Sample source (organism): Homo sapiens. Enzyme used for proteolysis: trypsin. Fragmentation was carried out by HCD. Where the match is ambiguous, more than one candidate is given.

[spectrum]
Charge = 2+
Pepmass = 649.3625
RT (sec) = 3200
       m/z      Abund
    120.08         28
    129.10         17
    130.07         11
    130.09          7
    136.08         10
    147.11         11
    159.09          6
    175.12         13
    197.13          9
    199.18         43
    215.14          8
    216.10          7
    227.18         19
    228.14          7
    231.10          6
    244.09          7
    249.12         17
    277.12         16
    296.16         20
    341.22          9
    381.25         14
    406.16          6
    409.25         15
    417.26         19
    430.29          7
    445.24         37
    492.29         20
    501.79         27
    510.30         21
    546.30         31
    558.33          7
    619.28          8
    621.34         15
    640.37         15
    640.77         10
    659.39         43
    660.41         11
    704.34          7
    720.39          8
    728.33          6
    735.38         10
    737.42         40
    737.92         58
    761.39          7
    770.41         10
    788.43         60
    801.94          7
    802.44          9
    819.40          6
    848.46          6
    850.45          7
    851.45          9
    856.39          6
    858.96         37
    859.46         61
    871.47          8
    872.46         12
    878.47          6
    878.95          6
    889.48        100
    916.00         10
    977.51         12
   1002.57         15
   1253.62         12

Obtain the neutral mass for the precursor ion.
The expression (m/z − 1.00728) × 2 evaluates to 1296.710 Da.

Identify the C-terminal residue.
Residue: lysine (K).

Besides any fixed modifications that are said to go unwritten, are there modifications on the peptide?
Yes. To be listed: cyclisation to pyroglutamate on the N-terminus.

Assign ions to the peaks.
147.11 y1 +K | 417.26 y3 +NR | 546.30 y4 +E | 659.39 y5 +L | 788.43 y6 +E | 889.48 y7 +T | 445.24 y7^2 | 1002.57 y8 +L | 501.79 y8^2 | 558.33 y9^2 +L | 296.16 b3 +(-17.03)-QAL | 409.25 b4 +L | 510.30 b5 +T | 129.10 y1-H2O | 130.09 y1-NH3 | 770.41 y6-H2O | 871.47 y7-H2O | 872.46 y7-NH3 | 492.29 b5-H2O | 977.51 b9-H2O | 381.25 a4 | 197.13 internal LT-H2O | 199.18 internal LL-CO | 215.14 internal LT | 216.10 internal EN-CO | 227.18 internal LL | 231.10 internal TE | 244.09 internal EN

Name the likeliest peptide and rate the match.
(-17.03)-QALLTELENRK
P(correct): 99%

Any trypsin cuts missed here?
After R10; 1 in total.

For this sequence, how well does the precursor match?
The error is +5.1 ppm relative to the theoretical m/z of 649.3592.

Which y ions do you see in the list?
y1, y3, y4, y5, y6, y7, y8 and y9.